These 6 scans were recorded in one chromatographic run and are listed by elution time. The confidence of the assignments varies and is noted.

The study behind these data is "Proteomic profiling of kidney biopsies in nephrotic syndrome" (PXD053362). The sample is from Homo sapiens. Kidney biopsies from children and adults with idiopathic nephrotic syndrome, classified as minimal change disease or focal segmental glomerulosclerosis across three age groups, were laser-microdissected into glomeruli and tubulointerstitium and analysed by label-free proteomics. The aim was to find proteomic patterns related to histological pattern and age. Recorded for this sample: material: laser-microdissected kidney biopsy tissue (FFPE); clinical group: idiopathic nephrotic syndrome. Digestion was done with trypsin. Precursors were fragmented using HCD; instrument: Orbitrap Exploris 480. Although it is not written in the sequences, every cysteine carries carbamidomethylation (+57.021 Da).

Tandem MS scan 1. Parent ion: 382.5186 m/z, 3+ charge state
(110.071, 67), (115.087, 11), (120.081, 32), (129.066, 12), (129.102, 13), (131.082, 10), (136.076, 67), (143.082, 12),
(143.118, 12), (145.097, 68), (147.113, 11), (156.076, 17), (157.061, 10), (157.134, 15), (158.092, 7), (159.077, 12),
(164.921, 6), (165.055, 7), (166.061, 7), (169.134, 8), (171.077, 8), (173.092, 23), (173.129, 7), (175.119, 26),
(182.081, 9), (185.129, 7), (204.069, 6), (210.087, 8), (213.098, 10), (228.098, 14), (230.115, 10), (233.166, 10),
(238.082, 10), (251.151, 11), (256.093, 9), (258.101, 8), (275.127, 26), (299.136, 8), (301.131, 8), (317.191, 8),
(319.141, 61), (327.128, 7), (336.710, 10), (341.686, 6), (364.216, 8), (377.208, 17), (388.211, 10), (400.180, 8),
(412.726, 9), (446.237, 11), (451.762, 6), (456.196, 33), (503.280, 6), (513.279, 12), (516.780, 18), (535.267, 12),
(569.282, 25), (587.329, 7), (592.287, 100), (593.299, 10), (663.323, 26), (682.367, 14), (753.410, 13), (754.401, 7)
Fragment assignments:
  182.08 y1
  319.14 y2
  456.20 y3
  569.28 y4
  682.37 y5
  341.69 y5^2
  753.41 y6
  377.21 y6^2
  412.73 y7^2
  301.13 y2-H2O
  171.08 b2-CH4SO
  400.18 b5-CH4SO
  230.12 internal SAA
  388.21 internal IHH
  110.07 Imm-H
  136.08 Imm-Y
First choice: M(+15.99)SSAALIHHY, probability 99%
Mods: oxidation on M1
Bonds covered: 7 of 9
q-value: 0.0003
From protein: 4-hydroxy-2-oxoglutarate aldolase, mitochondrial (HOGA1, Q86XE5)
Species: Homo sapiens
Residues whose order the peaks leave open: M1-S3

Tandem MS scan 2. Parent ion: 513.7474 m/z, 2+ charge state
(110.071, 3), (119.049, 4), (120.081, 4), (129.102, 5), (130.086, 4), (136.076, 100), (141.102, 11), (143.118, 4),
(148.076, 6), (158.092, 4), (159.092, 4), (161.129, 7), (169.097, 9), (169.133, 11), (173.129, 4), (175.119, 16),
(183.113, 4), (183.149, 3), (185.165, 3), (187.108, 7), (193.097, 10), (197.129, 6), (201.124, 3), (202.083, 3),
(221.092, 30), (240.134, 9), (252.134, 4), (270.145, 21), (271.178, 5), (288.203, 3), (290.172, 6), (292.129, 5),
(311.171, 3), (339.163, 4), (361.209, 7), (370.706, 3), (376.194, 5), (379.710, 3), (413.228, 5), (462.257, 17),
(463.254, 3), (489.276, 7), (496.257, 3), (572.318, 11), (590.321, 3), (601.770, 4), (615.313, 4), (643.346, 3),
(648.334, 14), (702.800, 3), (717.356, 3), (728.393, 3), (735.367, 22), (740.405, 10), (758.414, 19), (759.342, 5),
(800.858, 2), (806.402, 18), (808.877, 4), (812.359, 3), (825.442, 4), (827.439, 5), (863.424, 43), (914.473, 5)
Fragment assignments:
  290.17 y2
  361.21 y3
  462.26 y4
  648.33 y5
  735.37 y6
  806.40 y7
  863.42 y8
  221.09 b2
  292.13 b3
  129.10 y1-H2O
  130.09 y1-NH3
  717.36 y6-H2O
  193.10 a2
  136.08 Imm-Y
  159.09 Imm-W
First choice: YGASWTAE(+14.02)K, probability 60%; else YGASWTAEK(+14.02), probability 30%
From protein: Neprilysin (MME, P08473)
Species: Homo sapiens

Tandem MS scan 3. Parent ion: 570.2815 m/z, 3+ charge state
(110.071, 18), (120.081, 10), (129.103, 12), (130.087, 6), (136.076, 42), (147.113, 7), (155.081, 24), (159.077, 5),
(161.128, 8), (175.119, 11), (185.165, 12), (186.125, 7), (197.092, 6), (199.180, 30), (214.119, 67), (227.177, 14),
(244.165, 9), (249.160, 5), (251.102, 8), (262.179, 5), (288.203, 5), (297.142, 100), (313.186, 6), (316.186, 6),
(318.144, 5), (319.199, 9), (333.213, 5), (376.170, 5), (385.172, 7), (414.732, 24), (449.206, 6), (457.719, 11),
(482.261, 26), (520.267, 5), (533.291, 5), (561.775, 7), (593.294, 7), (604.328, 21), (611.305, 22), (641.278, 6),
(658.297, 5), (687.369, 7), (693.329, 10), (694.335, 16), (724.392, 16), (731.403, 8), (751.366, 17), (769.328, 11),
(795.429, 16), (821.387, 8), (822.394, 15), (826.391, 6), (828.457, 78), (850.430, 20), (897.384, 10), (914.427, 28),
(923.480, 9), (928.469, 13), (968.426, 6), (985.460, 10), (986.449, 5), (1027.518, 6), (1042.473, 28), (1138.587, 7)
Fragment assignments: -
First choice: not identified

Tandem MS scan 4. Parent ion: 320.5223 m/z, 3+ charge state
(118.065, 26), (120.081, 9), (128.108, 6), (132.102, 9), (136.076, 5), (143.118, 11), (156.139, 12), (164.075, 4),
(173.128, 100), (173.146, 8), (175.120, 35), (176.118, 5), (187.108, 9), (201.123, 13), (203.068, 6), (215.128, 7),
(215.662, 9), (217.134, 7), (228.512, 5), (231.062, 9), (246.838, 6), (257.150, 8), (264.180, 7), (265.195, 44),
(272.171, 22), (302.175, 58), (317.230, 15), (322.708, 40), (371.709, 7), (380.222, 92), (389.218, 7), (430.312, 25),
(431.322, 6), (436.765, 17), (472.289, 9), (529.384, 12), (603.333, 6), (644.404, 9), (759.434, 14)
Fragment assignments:
  175.12 y1
  317.23 y2
  430.31 y3
  215.66 y3^2
  529.38 y4
  265.20 y4^2
  644.40 y5
  322.71 y5^2
  759.43 y6
  380.22 y6^2
  436.77 y7^2
  201.12 b2
  371.71 y6-NH3^2
  173.13 a2
  203.07 internal DD-CO
  231.06 internal DD
First choice: SLDDVIK(+14.02)R, probability 90%
Mods: methylation on K7
Bonds covered: 7 of 7
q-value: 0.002
From protein: Aldehyde dehydrogenase 1A1 (ALDH1A1, P00352)
Species: Homo sapiens
Residues whose order the peaks leave open: none

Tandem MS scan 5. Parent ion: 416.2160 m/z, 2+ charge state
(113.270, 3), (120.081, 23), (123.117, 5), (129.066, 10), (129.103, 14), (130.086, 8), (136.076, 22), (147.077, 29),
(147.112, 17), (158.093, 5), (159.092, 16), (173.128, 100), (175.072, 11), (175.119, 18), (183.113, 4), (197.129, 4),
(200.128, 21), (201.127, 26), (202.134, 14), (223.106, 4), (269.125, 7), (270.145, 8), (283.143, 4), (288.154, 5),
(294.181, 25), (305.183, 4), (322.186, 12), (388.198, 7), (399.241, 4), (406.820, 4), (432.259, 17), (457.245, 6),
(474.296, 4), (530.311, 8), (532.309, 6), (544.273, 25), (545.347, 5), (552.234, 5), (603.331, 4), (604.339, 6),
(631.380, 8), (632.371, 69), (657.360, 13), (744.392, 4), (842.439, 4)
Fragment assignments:
  147.11 y1
  294.18 y2
  457.25 y3
  544.27 y4
  657.36 y5
  744.39 y6
  175.07 b2
  288.15 b3
  129.10 y1-H2O
  130.09 y1-NH3
  270.15 b3-H2O
  147.08 a2
  120.08 Imm-F
  136.08 Imm-Y
First choice: SSLSYFK, probability 99%
Mods: none
Bonds covered: 6 of 6
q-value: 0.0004
From protein: Aminopeptidase N (ANPEP, P15144)
Species: Homo sapiens
Residues whose order the peaks leave open: none

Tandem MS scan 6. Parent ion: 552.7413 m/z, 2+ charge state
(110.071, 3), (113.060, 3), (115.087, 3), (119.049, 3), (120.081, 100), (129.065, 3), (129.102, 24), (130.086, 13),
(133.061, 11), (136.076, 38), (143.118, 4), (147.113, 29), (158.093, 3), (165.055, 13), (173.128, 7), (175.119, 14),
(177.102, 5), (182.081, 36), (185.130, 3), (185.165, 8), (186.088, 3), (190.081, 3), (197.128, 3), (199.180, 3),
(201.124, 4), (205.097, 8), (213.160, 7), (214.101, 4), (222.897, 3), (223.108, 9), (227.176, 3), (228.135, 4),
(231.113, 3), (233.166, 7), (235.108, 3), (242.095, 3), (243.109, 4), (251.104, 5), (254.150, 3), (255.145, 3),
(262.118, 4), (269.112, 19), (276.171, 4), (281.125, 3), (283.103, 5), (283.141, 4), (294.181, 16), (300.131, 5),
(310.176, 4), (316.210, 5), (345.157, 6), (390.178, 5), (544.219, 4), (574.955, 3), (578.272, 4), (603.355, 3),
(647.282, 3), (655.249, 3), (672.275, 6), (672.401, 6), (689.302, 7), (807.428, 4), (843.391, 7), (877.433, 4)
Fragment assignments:
  182.08 y1
  269.11 y2
  205.10 b2
  262.12 b3
  390.18 b4
  689.30 b7
  251.10 y2-H2O
  672.28 b7-NH3
  177.10 a2
  158.09 internal GQ-CO
  186.09 internal GQ
  235.11 internal FS
  243.11 internal NQ
  300.13 internal QGN
  120.08 Imm-F
  136.08 Imm-Y
First choice: FGGQGNQFSY, probability 99%
Mods: none
Bonds covered: 6 of 9
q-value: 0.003
From protein: Filaggrin-2 (FLG2, Q5D862)
Species: Homo sapiens
Residues whose order the peaks leave open: F1-G2, G5-Q7